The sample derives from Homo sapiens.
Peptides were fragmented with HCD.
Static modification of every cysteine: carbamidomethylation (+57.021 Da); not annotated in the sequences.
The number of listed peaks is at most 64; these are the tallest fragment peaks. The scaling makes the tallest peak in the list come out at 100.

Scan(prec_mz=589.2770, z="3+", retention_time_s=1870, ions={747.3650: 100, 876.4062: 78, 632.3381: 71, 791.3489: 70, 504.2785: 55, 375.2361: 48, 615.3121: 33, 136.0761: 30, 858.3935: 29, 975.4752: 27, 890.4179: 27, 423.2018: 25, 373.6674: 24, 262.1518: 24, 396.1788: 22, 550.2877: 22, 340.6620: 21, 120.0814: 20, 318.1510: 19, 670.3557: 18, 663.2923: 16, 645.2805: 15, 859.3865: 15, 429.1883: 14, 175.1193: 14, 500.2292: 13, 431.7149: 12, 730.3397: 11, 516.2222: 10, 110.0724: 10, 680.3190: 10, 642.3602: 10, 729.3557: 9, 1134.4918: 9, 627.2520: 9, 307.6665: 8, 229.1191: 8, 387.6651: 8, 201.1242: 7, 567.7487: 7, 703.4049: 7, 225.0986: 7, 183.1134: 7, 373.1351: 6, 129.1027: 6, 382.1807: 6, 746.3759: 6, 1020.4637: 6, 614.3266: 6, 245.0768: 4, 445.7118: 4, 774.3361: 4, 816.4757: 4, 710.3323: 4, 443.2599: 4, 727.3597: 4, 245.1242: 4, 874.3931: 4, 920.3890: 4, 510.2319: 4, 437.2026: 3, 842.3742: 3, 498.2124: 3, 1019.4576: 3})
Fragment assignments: 747.3650 y6; 876.4062 y7; 632.3381 y5; 791.3489 b6; 504.2785 y4; 375.2361 y3; 615.3121 y5-17; 136.0761 immonium Y; 858.3935 y7-18; 975.4752 y8; 890.4179 b7; 262.1518 y2; 396.1788 b6^2; 120.0814 immonium F; 663.2923 b5; 645.2805 b5-18; 859.3865 y7-17; 429.1883 b3; 175.1193 y1; 500.2292 internal QHSF; 730.3397 y6-17; 516.2222 b4; 110.0724 immonium H; 729.3557 y6-18; 1134.4918 b9; 307.6665 y5-18^2; 229.1191 internal VE; 387.6651 b6-17^2; 201.1242 internal LS; 567.7487 b9^2; 225.0986 internal HS; 183.1134 internal LS-18; 373.1351 internal EN(deam)Q; 614.3266 y5-18; 245.0768 internal EN(deam); 445.7118 b7^2; 245.1242 y2-17; 510.2319 b8^2; 437.2026 b7-17^2; 498.2124 b4-18; 1019.4576 b8
Proposed sequence: YQHSFQVEN(deam)QELSR
Match confidence: 0.99
PTMs: deamidation on N9 | Elemental formula: C76H112N22O27 | Theoretical neutral mass: 1764.8067 Da | Mass error: +1.4 ppm | From protein: G-protein coupled receptor family C group 5 member D (GPRC5D, Q9NZD1) | Protein positions: 285-298 | Organism: Homo sapiens | Precursor neutral mass: 1764.809 Da